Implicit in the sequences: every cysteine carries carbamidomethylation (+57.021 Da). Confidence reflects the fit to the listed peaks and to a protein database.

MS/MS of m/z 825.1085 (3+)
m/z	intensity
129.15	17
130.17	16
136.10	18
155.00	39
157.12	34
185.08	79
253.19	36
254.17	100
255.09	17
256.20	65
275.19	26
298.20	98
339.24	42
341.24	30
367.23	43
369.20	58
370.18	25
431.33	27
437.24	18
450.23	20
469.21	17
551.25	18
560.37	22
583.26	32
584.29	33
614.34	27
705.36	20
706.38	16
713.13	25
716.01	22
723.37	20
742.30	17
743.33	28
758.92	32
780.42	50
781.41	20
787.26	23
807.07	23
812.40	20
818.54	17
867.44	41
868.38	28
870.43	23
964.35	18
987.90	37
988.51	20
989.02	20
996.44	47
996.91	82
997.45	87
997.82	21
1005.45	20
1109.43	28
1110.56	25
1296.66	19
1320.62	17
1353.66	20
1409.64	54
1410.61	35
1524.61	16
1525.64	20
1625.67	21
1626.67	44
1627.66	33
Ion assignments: 136.10 imm. Y | 157.12 a2 | 185.08 b2 | 275.19 y2 | 298.20 b3 | 341.24 a4 | 369.20 b4 | 431.33 y4 | 560.37 y5 | 705.36 y13 2+ or y6-H2O | 723.37 y6 | 780.42 y7 | 781.41 y7 iso1 | 867.44 y8 | 868.38 y8 iso1 | 996.91 y19 2+ | 1109.43 y10 | 1110.56 y10 iso1 | 1409.64 y13 | 1410.61 y13 iso1 | 1524.61 y14 | 1625.67 y15
Candidate peptides:
1. IAIALPGVITDGGWNQSGYEGVKK [firm]
PTMs: none
Chemical formula: C112H177N29O34
Monoisotopic mass: 2472.3013 Da
Precursor mass error: +1.0 ppm
Matched intensity: 40%
Bond coverage: 14 of 23
Protein match: Basic membrane lipoprotein (Tery_3674, Q10YD9)
Precursor neutral mass: 2472.304 Da
Residues whose order the peaks leave open: I1-A2, P6-I9, G12-W14, N15-Q16, G21-V22

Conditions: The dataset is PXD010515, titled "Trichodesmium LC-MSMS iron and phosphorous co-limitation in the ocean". Species of origin: Trichodesmium erythraeum IMS101. Sample conditions: strain: IMS101. The peptides come from proteins digested with trypsin. The measurements were made on Orbitrap Fusion. MS2 resolution: low (0.5 m/z tolerance).